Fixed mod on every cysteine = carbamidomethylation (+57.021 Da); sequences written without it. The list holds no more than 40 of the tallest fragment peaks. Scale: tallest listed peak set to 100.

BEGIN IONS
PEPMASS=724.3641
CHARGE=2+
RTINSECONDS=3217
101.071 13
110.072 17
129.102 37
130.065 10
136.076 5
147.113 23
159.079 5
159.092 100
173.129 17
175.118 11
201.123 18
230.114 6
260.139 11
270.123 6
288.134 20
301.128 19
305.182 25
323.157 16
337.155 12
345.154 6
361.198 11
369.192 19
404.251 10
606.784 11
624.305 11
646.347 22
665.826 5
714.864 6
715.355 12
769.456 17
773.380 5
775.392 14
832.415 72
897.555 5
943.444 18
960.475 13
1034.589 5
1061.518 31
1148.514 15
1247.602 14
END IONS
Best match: VTWTQGEGGQVSAK (confident)
Modified residues: none
Monoisotopic mass: 1446.7103 Da
Precursor mass error: +2.3 ppm
Share of listed intensity explained: 75%
Measured neutral mass: 1446.714 Da
Order not fixed by the main ion series: V1-T2, G8-Q10, S12-A13
Labelled peaks: 101.071 = imm(Q), 129.102 = y1-H2O, 147.113 = y1, 159.092 = imm(W), 173.129 = a2, 201.123 = b2, 230.114 = int(TQ), 260.139 = int(TW-CO), 270.123 = int(TW-H2O), 288.134 = int(TW), 305.182 = y3, 369.192 = b3-H2O, 404.251 = y4, 624.305 = y12(2+), 646.347 = y7, 665.826 = y13-H2O(2+), 715.355 = parent-H2O(2+), 775.392 = y8, 832.415 = y9, 943.444 = y10-NH3, 960.475 = y10, 1061.518 = y11, 1247.602 = y12

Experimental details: The sample was prepared from Nematostella vectensis. The sample was digested using trypsin. Tandem mass spectra were obtained on Q Exactive by means of HCD fragmentation.